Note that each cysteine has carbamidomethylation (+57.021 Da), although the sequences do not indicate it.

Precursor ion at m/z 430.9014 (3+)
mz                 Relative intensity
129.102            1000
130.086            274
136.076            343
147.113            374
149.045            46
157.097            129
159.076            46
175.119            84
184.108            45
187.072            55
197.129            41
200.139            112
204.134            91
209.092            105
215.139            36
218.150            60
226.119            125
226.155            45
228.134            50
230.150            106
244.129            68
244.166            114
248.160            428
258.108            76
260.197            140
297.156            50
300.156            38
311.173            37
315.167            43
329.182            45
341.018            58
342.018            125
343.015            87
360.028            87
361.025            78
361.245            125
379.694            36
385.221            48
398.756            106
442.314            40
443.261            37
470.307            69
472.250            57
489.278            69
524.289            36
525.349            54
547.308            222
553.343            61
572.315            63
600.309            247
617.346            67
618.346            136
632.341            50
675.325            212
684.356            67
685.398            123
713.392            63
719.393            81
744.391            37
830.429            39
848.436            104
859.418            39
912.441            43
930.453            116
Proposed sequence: DKAKETADAITK
Certainty: 0.99
Not ruled out: none found
Modifications: none | Chemical formula: C54H95N15O21 | Error: -0.3 ppm | Share of listed intensity explained: 52% | Bonds covered: 10 of 11 | Protein: Receptor expression-enhancing protein 5 (REEP5, Q00765) | Location: 161-172 | Precursor neutral mass: 1289.682 Da
Peak labels: y(1)-H2O = 129.10; y(1)-NH3 = 130.09; y(1) = 147.11; b(2)-H2O = 226.12; y(2)-H2O = 230.15; b(2) = 244.13; y(2) = 248.16; int(ADA) = 258.11; b(3)-H2O = 297.16; int(DAI) = 300.16; int(AKE-H2O) = 311.17; b(3) = 315.17; int(AKE) = 329.18; y(3) = 361.25; b(4) = 443.26; y(10)²⁺ = 524.29; y(5) = 547.31; y(6) = 618.35; y(7) = 719.39; b(7) = 744.39; y(8)-H2O = 830.43; y(8) = 848.44; b(8) = 859.42; b(9)-H2O = 912.44; b(9) = 930.45

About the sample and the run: organism=Homo sapiens. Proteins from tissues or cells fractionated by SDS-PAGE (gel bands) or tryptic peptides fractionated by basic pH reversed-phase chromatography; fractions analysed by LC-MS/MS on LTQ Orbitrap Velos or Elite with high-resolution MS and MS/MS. Sample conditions: clinical group: histologically normal; time: fetal; material: liver; extract: basic reversed-phase peptide fractionation; method: basic reversed-phase fractionation, LTQ Orbitrap Elite; fraction: 03. Digestion enzyme: trypsin. Fragment ions were generated by HCD.